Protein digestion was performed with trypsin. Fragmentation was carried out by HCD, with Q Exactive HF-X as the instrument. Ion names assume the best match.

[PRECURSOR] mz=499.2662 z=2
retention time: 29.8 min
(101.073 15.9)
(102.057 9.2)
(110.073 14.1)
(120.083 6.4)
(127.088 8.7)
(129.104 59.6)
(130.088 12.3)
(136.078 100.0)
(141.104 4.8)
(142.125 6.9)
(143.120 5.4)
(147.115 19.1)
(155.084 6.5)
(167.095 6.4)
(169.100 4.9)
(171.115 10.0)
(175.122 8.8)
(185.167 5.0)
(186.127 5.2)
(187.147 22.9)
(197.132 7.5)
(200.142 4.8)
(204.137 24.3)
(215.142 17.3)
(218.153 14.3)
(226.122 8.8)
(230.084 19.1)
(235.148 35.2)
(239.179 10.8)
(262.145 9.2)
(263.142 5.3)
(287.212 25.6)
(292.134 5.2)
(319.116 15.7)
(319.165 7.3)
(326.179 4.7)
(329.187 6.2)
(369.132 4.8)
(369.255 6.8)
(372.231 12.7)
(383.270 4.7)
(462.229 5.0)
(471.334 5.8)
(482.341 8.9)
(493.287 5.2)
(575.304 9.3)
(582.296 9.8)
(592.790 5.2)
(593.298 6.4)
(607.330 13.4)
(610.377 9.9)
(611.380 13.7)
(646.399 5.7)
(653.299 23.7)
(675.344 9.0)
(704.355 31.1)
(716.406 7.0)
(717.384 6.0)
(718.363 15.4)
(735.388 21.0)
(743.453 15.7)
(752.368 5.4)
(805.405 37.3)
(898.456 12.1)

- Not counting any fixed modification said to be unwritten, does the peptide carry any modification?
  No modifications to list.

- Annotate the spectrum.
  [(147.12, "y1 +K"), (218.15, "y2 +A"), (493.29, "y4 +FQ"), (607.33, "y5 +N"), (735.39, "y6 +Q"), (898.46, "y7 +Y"), (263.14, "b2 +VY"), (129.10, "y1-H2O"), (130.09, "y1-NH3"), (200.14, "y2-H2O"), (329.19, "y3-NH3"), (718.36, "y6-NH3"), (235.15, "a2"), (101.07, "Q immonium"), (120.08, "F immonium"), (136.08, "Y immonium")]

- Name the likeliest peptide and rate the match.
  VYQNFQAK (0.98)

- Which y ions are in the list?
  y1, y2, y4, y5, y6 and y7.

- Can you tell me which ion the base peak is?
  The identity of the m/z 136.078 peak is Y immonium: the immonium ion of tyrosine.

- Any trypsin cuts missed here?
  Zero.